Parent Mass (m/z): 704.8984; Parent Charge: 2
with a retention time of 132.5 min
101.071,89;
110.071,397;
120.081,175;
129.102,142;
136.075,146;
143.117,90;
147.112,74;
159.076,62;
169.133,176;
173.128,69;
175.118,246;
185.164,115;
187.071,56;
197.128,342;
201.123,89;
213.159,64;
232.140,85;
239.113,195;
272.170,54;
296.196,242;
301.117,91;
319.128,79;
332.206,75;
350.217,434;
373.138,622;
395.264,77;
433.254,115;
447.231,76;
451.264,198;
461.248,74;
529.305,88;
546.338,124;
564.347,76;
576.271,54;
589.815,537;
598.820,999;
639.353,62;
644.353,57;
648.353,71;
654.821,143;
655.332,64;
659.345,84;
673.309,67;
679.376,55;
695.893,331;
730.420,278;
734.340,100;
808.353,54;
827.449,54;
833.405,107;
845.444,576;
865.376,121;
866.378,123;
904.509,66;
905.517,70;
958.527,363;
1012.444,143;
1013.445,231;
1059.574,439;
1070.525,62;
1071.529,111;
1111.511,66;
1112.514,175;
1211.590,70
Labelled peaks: 175.118 = y1 +R, 232.140 = y2 +G, 730.420 = y8, 845.444 = y9 +N[Deamidated], 958.527 = y10 +L, 1059.574 = y11 +T, 598.820 = y12(2+) +H, 648.353 = y13(2+) +V, 213.159 = b2 +LV, 350.217 = b3 +H, 451.264 = b4 +T, 564.347 = b5 +L, 679.376 = b6 +N[Deamidated], 589.815 = y12-18(2+), 639.353 = y13-18(2+), 332.206 = b3-18, 433.254 = b4-18, 546.338 = b5-18, 185.164 = a2, 695.893 = prec-18(2+), 239.113 = HT internal, 110.071 = imm. H
Peptide call: LVHTLN[Deamidated]GSGLAIGR
Reliability: 0.99
Close rivals: none
PTMs: deamidation on N6
Calculated monoisotopic mass: 1407.7834 Da
Error: -0.8 ppm
Intensity explained: 54%
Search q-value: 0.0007

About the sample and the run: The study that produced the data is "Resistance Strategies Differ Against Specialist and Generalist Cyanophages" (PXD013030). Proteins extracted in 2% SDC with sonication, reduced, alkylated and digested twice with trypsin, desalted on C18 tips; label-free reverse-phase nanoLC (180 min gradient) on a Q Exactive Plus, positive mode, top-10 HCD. Sample conditions: organism: Synechococcus; treatment: cyanophage infection. Peptides were generated by digestion with trypsin. Fragment ions were generated by HCD.